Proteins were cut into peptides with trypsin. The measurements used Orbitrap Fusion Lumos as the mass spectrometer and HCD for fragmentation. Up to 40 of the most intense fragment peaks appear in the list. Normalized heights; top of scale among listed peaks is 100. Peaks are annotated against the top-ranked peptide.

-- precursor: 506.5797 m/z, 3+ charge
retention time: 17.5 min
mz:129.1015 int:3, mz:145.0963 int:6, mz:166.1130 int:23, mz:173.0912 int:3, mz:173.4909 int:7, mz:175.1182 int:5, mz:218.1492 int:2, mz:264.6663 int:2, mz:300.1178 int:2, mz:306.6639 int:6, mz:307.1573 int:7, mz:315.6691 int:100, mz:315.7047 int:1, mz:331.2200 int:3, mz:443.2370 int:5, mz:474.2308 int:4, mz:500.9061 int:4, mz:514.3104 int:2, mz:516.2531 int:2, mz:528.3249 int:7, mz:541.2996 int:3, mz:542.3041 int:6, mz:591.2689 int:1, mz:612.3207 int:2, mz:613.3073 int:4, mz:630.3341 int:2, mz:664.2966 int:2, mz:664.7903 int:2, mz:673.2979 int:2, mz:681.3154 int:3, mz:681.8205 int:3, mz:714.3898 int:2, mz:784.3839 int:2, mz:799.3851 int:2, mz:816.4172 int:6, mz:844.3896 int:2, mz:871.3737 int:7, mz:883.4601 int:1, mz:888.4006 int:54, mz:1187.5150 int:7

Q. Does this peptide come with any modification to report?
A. Yes, record carbamidomethylation on C6.

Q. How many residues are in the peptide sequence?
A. Its length is 13 residues.

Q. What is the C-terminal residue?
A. Arginine, symbol R.

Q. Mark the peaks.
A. y1 at 175.1182, y2 at 331.2200, y2++ at 166.1130, y5 at 630.3341, y5++ at 315.6691, y12++ at 681.3154, b4 at 443.2370, b5 at 542.3041, b8 at 888.4006, b11 at 1187.5150, y4-NH3 at 516.2531, y5-H2O at 612.3207, y5-NH3 at 613.3073, y5-H2O++ at 306.6639, y5-NH3++ at 307.1573, b8-NH3 at 871.3737, a5 at 514.3104, precursor-NH3+++ at 500.9061, int. DPS at 300.1178, y12++ isotope at 681.8205

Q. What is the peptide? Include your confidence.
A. RGTQVC[Carbamidomethyl]ADPSDRR [99%]